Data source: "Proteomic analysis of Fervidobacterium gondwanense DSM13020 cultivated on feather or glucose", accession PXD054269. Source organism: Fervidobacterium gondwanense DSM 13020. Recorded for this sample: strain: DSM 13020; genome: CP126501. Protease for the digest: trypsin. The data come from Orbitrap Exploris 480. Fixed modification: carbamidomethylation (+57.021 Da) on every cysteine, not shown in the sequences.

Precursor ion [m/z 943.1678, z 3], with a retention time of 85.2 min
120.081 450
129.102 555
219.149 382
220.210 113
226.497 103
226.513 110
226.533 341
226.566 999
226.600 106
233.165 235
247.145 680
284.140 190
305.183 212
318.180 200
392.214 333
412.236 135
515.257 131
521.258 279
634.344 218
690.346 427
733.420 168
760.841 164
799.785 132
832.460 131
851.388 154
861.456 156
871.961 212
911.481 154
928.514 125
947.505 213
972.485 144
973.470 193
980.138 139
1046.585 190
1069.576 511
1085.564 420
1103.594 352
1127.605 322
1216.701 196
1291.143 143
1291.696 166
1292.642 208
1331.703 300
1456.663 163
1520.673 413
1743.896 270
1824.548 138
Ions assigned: 305.183 y(3); 392.214 y(4); 521.258 y(5); 634.344 y(6); 733.420 y(7); 947.505 y(9); 1046.585 y(10); 1103.594 y(11); 1216.701 y(12); 1331.703 y(13); 871.961 y(16)++; 928.514 y(17)++; 1069.576 y(20)++; 247.145 b(2); 318.180 b(3); 690.346 b(6); 972.485 b(9); 1085.564 b(10); 129.102 y(1)-H2O; 219.149 a(2); 284.140 PW internal; 412.236 PWK internal; 120.081 immonium F
Top candidate: VFAEKDPANLPWKDLGVDVVIESTGK
Confidence in the match: 99%
PTMs: none
Elemental formula: C129H203N31O40
Theoretical neutral mass: 2826.4804 Da
Matched intensity: 57%
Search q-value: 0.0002
Protein match: Glyceraldehyde-3-phosphate dehydrogenase (SAMN02745226_01588, A0A1M7T5U4)
Position in protein: 73-98